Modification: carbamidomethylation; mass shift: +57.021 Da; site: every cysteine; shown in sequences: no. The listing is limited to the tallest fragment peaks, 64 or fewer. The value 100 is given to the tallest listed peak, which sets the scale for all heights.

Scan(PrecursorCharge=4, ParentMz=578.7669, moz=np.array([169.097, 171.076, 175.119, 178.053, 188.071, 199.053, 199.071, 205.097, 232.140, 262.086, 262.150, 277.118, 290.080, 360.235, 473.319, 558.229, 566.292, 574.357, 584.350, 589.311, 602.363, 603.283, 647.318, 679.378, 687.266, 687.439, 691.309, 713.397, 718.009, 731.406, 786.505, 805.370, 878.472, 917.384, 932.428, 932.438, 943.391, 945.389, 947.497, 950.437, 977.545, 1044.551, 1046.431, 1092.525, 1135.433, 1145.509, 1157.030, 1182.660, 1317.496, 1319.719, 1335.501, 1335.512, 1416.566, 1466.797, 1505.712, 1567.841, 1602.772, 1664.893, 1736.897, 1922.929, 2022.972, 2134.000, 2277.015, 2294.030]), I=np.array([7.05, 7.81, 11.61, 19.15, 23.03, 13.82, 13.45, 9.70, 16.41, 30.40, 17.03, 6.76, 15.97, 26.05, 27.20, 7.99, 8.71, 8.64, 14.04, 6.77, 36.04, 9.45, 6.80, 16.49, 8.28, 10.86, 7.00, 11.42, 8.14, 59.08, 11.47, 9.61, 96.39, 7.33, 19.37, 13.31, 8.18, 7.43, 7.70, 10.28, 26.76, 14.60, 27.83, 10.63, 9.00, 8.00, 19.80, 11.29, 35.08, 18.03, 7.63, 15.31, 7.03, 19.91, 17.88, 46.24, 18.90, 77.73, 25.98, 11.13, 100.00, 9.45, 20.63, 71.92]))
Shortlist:
#1 CETNTREEDAEVFEELKGR (99%)
Modifications: only the fixed ones
Formula: C94H150N28O38S
Calculated mass: 2311.0387 Da
Precursor mass error: -0.1 ppm
Cleavages seen: 11 of 18
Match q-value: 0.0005
Species: Nematostella vectensis
Neutral mass: 2311.038 Da
Stretches of unproven order: T3-D9, A10-E11
Ion assignments: 2022.972 (y_17) | 878.472 (y_7) | 731.406 (y_6) | 602.363 (y_5) | 1317.496 (b_11-H2O) | 262.086 (a_2) | 473.319 (y_4) | 977.545 (y_8) | 360.235 (y_3) | 232.140 (y_2) | 290.080 (b_2) | 1335.512 (b_11) | 584.350 (y_5-H2O) | 175.119 (y_1) | 713.397 (y_6-H2O) | 2134.000 (y_18-H2O) | 1135.433 (b_9) | 718.009 (y_18(3+)) | 1416.566 (b_12-H2O) | 589.311 (y_10(2+)) | 277.118 (int(FE))

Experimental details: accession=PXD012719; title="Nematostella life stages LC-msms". organism=Nematostella vectensis. Digestion protease: trypsin. The peptides were measured on Q Exactive. These are deconvoluted peaks, so an ion of higher charge, the precursor included, can appear at its 1+ m/z.